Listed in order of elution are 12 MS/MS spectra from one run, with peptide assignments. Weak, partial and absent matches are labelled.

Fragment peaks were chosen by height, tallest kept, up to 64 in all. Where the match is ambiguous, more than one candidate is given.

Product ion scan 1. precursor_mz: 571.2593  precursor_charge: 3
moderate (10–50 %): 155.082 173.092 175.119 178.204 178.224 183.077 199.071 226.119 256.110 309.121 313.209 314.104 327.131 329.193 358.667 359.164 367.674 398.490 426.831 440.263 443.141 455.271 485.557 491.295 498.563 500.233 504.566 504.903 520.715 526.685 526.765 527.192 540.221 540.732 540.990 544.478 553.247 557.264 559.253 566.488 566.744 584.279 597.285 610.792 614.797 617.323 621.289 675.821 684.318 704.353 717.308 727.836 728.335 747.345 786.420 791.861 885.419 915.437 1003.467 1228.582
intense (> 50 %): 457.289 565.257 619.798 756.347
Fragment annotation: y1 +R 175.119, y4 +STK 491.295, y7 +GTH 786.420, y9 2+ +HE 526.765, y10 2+ +D 584.279, y11 2+ +A 619.798, y12 2+ +E 684.318, y13 2+ +S 727.836, y13 3+ 485.557, y14 2+ +G 756.347, y14 3+ 504.566, y15 2+ +A 791.861, y11-H2O 2+ 610.792, y14-H2O 2+ 747.345, b2-H2O 183.077, b4-H2O 327.131, a2 173.092, p-H2O 3+ 565.257, y14 3+ 13C 504.903, y13 2+ 13C 728.335
First choice: EAGSEADHEGTHSTKR
Assignment confidence: secure, 99%

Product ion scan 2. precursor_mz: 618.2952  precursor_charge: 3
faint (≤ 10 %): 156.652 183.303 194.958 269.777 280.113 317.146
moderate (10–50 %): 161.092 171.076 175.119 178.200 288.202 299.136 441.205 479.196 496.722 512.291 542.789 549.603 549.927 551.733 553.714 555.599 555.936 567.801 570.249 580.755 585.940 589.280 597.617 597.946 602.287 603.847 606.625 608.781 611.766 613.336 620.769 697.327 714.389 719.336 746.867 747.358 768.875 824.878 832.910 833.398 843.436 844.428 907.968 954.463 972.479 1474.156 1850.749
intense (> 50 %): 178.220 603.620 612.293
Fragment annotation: y1 +R 175.119, y2 +L 288.202, y4 +SH 512.291, y5 +T 613.336, y6 +T 714.389, y7 +E 843.436, y8 +E 972.479, y12 2+ 719.336, y13 2+ +V 768.875, y14 2+ +Q 832.910, y14 3+ 555.599, y15 3+ +T 589.280, b3 +STQ 317.146, b8 2+ 441.205, b10 2+ +EE 570.249, b11 2+ +T 620.769, y8-H2O 954.463, b2-H2O 171.076, b3-H2O 299.136, b9-H2O 2+ 496.722, b11-H2O 2+ 611.766, a2 161.092, p-H2O 3+ 612.293, y14 3+ 13C 555.936
First choice: STQVGEIKEETTSHLR plus a calcium ion in place of two protons (+37.947 Da), site not determined
Assignment confidence: probable, 90%

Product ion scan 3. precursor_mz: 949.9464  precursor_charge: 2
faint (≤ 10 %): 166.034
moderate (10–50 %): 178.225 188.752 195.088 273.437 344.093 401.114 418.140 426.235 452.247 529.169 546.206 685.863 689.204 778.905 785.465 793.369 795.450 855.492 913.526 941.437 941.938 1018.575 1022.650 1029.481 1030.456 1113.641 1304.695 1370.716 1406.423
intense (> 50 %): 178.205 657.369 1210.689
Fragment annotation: y6 657.369, y7 +K 785.465, y8 +Q 913.526, y10 +SL 1113.641, y11 +P 1210.689, y12 +C[+57.0215] 1370.716, y12 2+ 685.863, b3 +C[+39.9949]AE 344.093, b4 +G 401.114, b5 +Q 529.169, b6 +C[+57.0215] 689.204, p-NH3 2+ 941.437, PSLQ internal 426.235, p-NH3 2+ 13C 941.938
First choice: C[+39.9949]AEGQC[+57.0215]PSLQKPSGQLR
Assignment confidence: favoured, 70%

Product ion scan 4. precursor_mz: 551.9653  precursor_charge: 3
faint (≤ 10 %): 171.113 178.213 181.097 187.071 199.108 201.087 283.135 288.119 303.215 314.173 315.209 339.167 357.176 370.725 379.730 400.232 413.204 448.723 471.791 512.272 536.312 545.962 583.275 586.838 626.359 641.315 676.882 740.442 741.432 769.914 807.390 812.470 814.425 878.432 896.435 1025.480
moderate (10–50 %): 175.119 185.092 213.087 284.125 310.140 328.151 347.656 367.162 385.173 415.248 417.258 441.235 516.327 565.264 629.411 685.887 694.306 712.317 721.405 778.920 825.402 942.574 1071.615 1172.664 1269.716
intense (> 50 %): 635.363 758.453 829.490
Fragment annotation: y1 +R 175.119, y2 +K 303.215, y3 +N 417.258, y4 +V 516.327, y5 +L 629.411, y5 2+ 315.209, y6 +E 758.453, y6 2+ 379.730, y7 +A 829.490, y7 2+ 415.248, y8 +L 942.574, y8 2+ 471.791, y9 +E 1071.615, y9 2+ 536.312, y10 +T 1172.664, y10 2+ 586.838, y11 +P 1269.716, y11 2+ 635.363, y12 2+ +T 685.887, y13 2+ +A 721.405, y14 2+ +D 778.920, b2 +PD 213.087, b3 +A 284.125, b4 +T 385.173, b6 +PT 583.275, b7 +E 712.317, b8 +L 825.402, b9 +A 896.435, b10 +E 1025.480, y3-NH3 400.232, y6-H2O 740.442, y6-NH3 741.432, y6-H2O 2+ 370.725, y7-NH3 812.470, y11-H2O 2+ 626.359, y12-H2O 2+ 676.882, y14-H2O 2+ 769.914, b4-H2O 367.162, b6-H2O 565.264, b7-H2O 694.306, b8-H2O 807.390, b9-H2O 878.432, a2 185.092, a4 357.176, p-H2O 3+ 545.962, TP-CO internal 171.113, TP-H2O internal 181.097, DA internal 187.071, TP internal 199.108, AE internal 201.087, DAT internal 288.119, PTE-H2O internal 310.140, ELA internal 314.173, PTE internal 328.151, PTEL internal 441.235, PTELA internal 512.272, PTELAE internal 641.315
First choice: PDATPTELAELVNKR
Assignment confidence: secure, 99%

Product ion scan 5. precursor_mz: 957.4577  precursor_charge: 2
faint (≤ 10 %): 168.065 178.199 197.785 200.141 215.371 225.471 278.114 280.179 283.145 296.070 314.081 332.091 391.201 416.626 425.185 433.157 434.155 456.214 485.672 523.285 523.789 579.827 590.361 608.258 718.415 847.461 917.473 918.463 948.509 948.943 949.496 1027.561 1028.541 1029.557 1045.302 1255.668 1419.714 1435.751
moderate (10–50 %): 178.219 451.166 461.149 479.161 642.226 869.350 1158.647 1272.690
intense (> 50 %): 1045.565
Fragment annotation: y5 590.361, y6 +Q 718.415, y7 +E 847.461, y8 +T 948.509, y9 +P 1045.565, y9 2+ 523.285, y10 +L 1158.647, y10 2+ 579.827, y11 +N 1272.690, y12 +Y 1435.751, b3 +C[+39.9949]ST 332.091, b4 +F 479.161, b5 +Y 642.226, b7 +NL 869.350, y9-H2O 1027.561, y9-NH3 1028.541, y11-NH3 1255.668, b3-H2O 314.081, b4-H2O 461.149, a4 451.166, p-NH3 2+ 948.943, YN internal 278.114, FYN internal 425.185
First choice: C[+39.9949]STFYNLPTEQSSLRK
Assignment confidence: favoured, 70%

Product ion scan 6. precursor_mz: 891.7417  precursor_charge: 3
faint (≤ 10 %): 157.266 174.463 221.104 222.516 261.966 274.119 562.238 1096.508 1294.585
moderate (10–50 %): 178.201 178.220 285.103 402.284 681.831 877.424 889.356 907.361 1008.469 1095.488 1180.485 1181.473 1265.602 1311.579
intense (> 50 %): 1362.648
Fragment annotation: y3 +RVK 402.284, y7 877.424, y8 +M 1008.469, y9 +S 1095.488, y11 +GL 1265.602, y12 +P 1362.648, y12 2+ 681.831, b2 +M[+15.9949]H 285.103, b8 907.361, b12 1311.579, b2-CH4SO 221.104, b8-H2O 889.356, b11-H2O 1180.485, b11-NH3 1181.473
First choice: M[+15.9949]HSVN[+0.9840]GYTFGSLPGLSMC[+57.0215]AEDRVK
Assignment confidence: probable, 90%

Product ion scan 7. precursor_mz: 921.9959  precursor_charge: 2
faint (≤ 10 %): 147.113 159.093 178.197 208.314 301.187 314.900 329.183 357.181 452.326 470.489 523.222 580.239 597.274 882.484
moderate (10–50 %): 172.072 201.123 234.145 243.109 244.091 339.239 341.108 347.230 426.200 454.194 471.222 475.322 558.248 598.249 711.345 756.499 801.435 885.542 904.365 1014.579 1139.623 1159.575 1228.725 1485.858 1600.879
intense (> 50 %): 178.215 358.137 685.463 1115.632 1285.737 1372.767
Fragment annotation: y1 +K 147.113, y2 +S 234.145, y3 +L 347.230, y4 +K 475.322, y6 +PL 685.463, y7 +A 756.499, y8 +E 885.542, y9 +E 1014.579, y10 +T 1115.632, y11 +I 1228.725, y12 +G 1285.737, y13 +S 1372.767, y14 +L 1485.858, y15 +D 1600.879, b2 +NG 172.072, b3 +A 243.109, b4 +D 358.137, b5 +L 471.222, b6 +S 558.248, b4-NH3 341.108, b5-NH3 454.194, b7-NH3 598.249, LS internal 201.123, GAD internal 244.091, PLK internal 339.239, PLKL internal 452.326
First choice: NGADLSGITEEAPLKLSK
Assignment confidence: secure, 99%

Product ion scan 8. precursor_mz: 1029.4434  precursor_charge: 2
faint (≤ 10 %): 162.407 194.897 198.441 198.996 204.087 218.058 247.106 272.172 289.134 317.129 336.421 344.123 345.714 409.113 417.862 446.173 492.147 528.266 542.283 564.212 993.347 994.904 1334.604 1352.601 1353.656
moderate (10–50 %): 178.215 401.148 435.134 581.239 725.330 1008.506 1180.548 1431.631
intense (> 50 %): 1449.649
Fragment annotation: y8 1008.506, y10 +GD 1180.548, y12 +GD 1352.601, y13 +P 1449.649, y13 2+ 725.330, y12-H2O 1334.604, y13-H2O 1431.631, b3-H2O 435.134, C[+57.0215]G internal 218.058, C[+57.0215]GV internal 317.129
First choice: EYC[+57.0215]GVPGDGDEELLRFSN[+0.9840]
Assignment confidence: uncertain, 55%

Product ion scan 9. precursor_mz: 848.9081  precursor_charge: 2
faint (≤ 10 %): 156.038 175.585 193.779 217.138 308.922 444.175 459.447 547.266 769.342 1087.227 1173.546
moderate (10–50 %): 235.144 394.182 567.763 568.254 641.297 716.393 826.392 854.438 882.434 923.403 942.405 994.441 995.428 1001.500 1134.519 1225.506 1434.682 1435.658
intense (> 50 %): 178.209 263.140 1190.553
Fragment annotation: y7 923.403, y8 +A 994.441, y9 2+ +V 547.266, y10 +P 1190.553, y12 +ML 1434.682, b2 +YV 263.140, b3 +M 394.182, y10-NH3 1173.546, a2 235.144
First choice: YVMLPVADQYN[-17.0265]C[+57.0215]IK
Assignment confidence: outside chance, 20%
Competing matches: YVMLPVADQ[-17.0265]YNC[+57.0215]IK, outside chance, 15%

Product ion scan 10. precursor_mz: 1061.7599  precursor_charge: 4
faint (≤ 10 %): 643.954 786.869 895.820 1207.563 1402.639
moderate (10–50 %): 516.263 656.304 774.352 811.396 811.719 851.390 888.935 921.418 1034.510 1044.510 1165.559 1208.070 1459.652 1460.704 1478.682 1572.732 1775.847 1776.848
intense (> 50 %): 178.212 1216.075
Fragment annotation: y4 516.263, y6 +EE 774.352, y7 +F 921.418, y8 +I 1034.510, y9 +M 1165.559, y12 +GQQ 1478.682, y15 +PTV 1775.847, y22 2+ 1216.075, b13 1402.639, b14 +G 1459.652, b15 +I 1572.732, b15 2+ 786.869, y22-NH3 2+ 1207.563, y22-NH3 2+ 13C 1208.070, y15 13C 1776.848
First choice: TPFITHPGYDTGN[+0.9840]GIQLPGTSGQQPTVGQQMIFEEHGFR
Assignment confidence: favoured, 75%

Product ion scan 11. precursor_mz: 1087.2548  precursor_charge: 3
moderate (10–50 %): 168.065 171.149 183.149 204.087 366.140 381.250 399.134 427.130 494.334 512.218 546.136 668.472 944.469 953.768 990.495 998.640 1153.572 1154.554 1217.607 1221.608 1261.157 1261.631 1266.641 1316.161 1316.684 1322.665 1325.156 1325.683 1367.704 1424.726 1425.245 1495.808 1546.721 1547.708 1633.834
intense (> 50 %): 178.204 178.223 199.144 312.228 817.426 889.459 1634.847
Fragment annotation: y8 889.459, y9 +T 990.495, y10 +Y 1153.572, y11 +I 1266.641, y12 +T 1367.704, y13 +K 1495.808, y25 2+ 1424.726, b2 +VV 199.144, b3 +L 312.228, y23-NH3 2+ 1316.161, a2 171.149
First choice: VVLVSLQSGYLFIQTDKTIYTPGSTVLC[+57.0215]R as its M+1 isotope
Assignment confidence: probable, 90%

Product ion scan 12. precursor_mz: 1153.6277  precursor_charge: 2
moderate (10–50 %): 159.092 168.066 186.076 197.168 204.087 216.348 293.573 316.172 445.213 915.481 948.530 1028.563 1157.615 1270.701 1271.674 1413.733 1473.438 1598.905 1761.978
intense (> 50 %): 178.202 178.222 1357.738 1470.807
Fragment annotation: y7 915.481, y8 +I 1028.563, y9 +E 1157.615, y10 +L 1270.701, y11 +S 1357.738, y12 +L 1470.807, y13 +K 1598.905, y14 +Y 1761.978, b3 +MAL 316.172, b4 +E 445.213, b8 948.530
First choice: MALEVYKLSLEIEQLELQR as its M+1 isotope
Assignment confidence: secure, 99%

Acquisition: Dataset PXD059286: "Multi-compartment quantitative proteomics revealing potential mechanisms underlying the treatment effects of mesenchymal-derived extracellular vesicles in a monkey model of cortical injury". The sample is from Macaca mulatta. Aged female rhesus monkeys received a cortical injury to the hand area of primary motor cortex and were given intravenous vehicle (PBS) or mesenchymal stromal cell-derived extracellular vesicles; brain tissue, CSF and plasma proteomes were profiled over time. These runs are depleted plasma collected 14 days after injury, before the second infusion, from six monkeys. Sample details: material: depleted plasma; health: cortical injury of primary motor cortex; time: 14 days after injury (before second infusion). Proteolytic enzyme: trypsin. The fragmentation method was HCD, and the measurements were made on Orbitrap Fusion Lumos.